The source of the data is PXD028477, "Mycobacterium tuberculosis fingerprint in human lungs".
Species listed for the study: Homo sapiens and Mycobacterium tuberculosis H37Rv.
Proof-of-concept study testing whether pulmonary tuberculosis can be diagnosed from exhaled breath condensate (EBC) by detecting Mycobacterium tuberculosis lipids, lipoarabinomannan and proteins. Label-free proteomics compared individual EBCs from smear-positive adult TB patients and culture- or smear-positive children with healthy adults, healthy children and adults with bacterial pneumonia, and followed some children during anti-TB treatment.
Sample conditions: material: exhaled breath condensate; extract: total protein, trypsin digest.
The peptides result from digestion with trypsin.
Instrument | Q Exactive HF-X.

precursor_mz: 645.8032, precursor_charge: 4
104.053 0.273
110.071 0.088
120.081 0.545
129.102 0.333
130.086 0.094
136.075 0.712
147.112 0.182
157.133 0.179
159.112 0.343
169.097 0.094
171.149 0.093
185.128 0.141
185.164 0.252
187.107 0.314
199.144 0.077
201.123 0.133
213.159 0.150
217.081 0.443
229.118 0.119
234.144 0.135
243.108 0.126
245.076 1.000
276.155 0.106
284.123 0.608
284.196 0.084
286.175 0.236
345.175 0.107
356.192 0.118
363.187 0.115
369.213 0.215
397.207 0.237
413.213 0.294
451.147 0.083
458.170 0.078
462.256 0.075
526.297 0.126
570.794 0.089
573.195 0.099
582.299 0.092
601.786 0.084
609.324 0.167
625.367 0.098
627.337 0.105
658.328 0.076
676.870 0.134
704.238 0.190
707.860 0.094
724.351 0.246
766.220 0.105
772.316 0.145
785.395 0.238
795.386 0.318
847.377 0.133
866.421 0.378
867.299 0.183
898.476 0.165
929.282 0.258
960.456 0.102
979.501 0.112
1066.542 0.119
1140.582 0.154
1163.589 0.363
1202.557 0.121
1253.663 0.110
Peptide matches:
1. MPC(cys)AEDYLSVVLNQLC(cam)VLHEK: 80%
2. something else: 20%
Precursor neutral mass: 2579.184 Da
Ions assigned: Y immonium (136.075), y1-H2O (129.102), y3 (413.213), M immonium (104.053), b7 (929.282), y6 (785.395), internal SVV (286.175), y1 (147.112), y7 (898.476), y9 (1140.582), y11++ (676.870), y4 (526.297), internal LNQ (356.192), y10 (1253.663), y2 (276.155), b6 (766.220), y10++ (627.337), y5 (625.367), y1-NH3 (130.086), y9++ (570.794), H immonium (110.071)